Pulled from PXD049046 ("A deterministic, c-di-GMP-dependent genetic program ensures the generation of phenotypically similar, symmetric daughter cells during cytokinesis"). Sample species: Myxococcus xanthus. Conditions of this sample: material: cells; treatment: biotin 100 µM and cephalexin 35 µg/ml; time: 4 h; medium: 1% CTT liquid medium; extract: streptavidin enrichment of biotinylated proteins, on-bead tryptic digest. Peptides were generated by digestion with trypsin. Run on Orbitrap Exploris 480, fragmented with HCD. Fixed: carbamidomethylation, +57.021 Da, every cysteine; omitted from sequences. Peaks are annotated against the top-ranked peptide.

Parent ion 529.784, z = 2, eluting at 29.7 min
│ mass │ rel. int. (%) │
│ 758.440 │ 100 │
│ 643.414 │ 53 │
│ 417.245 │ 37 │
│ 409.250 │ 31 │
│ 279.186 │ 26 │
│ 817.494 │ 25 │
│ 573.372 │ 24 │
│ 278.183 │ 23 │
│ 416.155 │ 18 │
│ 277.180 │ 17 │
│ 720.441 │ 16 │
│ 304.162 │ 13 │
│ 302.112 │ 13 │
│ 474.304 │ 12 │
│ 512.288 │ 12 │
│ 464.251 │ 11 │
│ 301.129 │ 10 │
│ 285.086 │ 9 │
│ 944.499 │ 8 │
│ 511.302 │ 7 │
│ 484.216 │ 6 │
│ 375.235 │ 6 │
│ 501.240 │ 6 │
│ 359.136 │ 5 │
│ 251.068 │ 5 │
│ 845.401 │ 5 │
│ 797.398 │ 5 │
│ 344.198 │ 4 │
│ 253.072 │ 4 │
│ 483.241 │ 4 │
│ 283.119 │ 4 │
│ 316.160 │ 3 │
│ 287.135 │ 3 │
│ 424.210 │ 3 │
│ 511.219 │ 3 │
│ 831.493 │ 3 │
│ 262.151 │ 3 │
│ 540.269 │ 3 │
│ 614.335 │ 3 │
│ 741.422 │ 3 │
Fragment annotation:
304.16,y2
417.25,y3
643.41,y5
758.44,y6
301.13,b3
416.16,b4
287.14,y2-NH3
464.25,y7-NH3++
283.12,b3-H2O
302.11,internal WD
359.14,internal GWD
Sequences that fit: {"GGWDLLLER": 0.99}
Modifications: none
Molecular formula: C48H75N13O14
Explained intensity: 49%
Bond coverage: 4 of 8
Observed mass: 1057.553 Da
Residues the ladder does not order: G1-W3, E8-R9
Looks chimeric with: ELPFVVLSR [z=2] - y2 262.15, y3 375.24, y4 474.30, y5 573.37, y6 720.44, y7 817.49